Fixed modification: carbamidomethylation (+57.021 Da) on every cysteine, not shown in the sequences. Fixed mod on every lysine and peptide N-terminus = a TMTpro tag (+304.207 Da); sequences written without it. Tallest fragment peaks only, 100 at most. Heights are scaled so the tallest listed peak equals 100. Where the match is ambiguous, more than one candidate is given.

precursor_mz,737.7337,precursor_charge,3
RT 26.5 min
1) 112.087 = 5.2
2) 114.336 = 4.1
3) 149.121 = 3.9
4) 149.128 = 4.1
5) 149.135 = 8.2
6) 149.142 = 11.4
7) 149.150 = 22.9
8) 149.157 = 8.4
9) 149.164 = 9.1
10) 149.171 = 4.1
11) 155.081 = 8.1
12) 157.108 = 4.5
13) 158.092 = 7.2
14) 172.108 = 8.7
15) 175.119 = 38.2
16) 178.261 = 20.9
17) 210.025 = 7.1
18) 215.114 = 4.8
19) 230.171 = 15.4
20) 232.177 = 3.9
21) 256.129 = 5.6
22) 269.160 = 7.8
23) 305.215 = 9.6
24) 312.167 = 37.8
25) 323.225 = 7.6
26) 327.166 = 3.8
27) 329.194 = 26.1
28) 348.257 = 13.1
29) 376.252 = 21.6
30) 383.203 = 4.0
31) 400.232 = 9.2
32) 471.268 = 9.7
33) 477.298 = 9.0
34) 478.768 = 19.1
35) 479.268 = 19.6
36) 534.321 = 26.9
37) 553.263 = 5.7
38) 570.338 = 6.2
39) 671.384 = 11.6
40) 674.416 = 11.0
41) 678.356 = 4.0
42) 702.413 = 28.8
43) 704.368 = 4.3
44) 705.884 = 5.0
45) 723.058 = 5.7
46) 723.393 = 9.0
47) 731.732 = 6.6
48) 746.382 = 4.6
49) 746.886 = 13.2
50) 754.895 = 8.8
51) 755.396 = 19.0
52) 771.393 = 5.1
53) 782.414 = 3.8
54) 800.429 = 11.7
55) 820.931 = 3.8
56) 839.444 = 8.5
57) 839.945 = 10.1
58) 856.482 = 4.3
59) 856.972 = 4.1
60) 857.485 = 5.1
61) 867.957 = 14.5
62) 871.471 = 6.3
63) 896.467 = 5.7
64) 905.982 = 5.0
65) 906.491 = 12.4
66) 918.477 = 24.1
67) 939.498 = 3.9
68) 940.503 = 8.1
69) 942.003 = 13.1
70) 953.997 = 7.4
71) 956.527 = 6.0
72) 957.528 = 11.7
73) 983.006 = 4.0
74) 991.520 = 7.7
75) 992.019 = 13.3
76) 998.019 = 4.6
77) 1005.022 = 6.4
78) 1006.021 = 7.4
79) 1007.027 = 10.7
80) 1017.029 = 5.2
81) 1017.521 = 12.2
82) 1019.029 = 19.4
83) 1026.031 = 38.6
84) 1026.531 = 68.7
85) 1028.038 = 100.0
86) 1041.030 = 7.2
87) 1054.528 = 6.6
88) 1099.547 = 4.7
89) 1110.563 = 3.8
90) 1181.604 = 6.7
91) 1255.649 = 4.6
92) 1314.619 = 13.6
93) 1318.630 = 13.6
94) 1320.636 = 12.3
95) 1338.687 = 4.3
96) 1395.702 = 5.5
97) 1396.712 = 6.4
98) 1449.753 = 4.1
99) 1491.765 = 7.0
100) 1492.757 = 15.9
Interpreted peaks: 175.119 -> y1; 329.194 -> y3; 400.232 -> y4; 471.268 -> y5; 570.338 -> y6; 671.384 -> y7; 800.429 -> y8; 956.527 -> y9; 478.768 -> y9²⁺; 754.895 -> y15²⁺; 376.252 -> b1; 477.298 -> b2; 534.321 -> b3; 702.413 -> b5; 856.482 -> b7; 705.884 -> b12²⁺; 820.931 -> b14²⁺; 905.982 -> b16²⁺; 157.108 -> y1-H2O; 158.092 -> y1-NH3; 215.114 -> y2-NH3; 312.167 -> y3-NH3; 383.203 -> y4-NH3; 782.414 -> y8-H2O; 939.498 -> y9-NH3; 1054.528 -> y10-NH3; 1491.765 -> y15-NH3; 746.382 -> y15-NH3²⁺; 348.257 -> a1; 674.416 -> a5; 731.732 -> parent-NH3³⁺; 256.129 -> internal-TGP; 327.166 -> internal-TGPA; 553.263 -> internal-PGPSVD; 112.087 -> immonium R-NH3; 305.215 -> intact tag; 479.268 -> y9²⁺ 13C; 746.886 -> y15-NH3²⁺ 13C; 755.396 -> y15²⁺ 13C; 857.485 -> b7 13C; 906.491 -> b16²⁺ 13C; 940.503 -> y9-NH3 13C; 957.528 -> y9 13C; 1492.757 -> y15-NH3 13C
Possible peptides: {"ATGPAPGPSVDRETVAAPGR via the M+1 peak": "75%"}

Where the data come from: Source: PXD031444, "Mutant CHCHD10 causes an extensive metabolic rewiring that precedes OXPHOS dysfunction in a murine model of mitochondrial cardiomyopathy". The sample material stems from Mus musculus. Sample details: material: heart. Protease for the digest: trypsin. Spectra were acquired by HCD fragmentation; the instrument was Orbitrap Fusion Lumos.